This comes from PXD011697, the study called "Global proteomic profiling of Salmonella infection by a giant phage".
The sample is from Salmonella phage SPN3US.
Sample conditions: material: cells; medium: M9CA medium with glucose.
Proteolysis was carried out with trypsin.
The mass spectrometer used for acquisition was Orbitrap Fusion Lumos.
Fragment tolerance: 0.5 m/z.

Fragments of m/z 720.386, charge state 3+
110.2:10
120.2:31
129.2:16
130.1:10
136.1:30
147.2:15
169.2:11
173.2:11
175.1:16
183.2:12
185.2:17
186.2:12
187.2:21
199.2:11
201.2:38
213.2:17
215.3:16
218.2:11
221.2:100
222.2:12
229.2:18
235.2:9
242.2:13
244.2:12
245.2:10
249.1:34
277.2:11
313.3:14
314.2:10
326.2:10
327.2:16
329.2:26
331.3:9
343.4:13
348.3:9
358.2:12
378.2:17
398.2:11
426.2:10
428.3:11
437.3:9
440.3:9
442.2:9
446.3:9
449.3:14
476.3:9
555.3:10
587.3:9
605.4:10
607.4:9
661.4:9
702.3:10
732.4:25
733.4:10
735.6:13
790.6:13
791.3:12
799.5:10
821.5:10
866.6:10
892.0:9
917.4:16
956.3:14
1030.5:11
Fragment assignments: [(147.2, "y1 +K"), (218.2, "y2 +A"), (331.3, "y3 +L"), (661.4, "y6 +SNE"), (732.4, "y7 +A"), (917.4, "y8 +K(+57.02)"), (735.6, "y12++"), (799.5, "y13++ +Q"), (956.3, "y16++ +EAI"), (249.1, "b2 +TF"), (378.2, "b3 +E"), (449.3, "b4 +A"), (129.2, "y1-H2O"), (201.2, "y2-NH3"), (313.3, "y3-H2O"), (442.2, "y4-H2O"), (221.2, "a2"), (120.2, "imm F"), (136.1, "imm Y"), (733.4, "y7 isotope")]
Interpretation: TFEAIQYYLLK(+57.02)ASNELAK
Estimated probability: 90%
Modified residues: carbamidomethylation on K11 | Matched intensity: 45% | Cleavages seen: 11 of 17 | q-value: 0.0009 | Measured neutral mass: 2158.136 Da | Order taken from the database: T1-F2, Y7-L10, S13-E15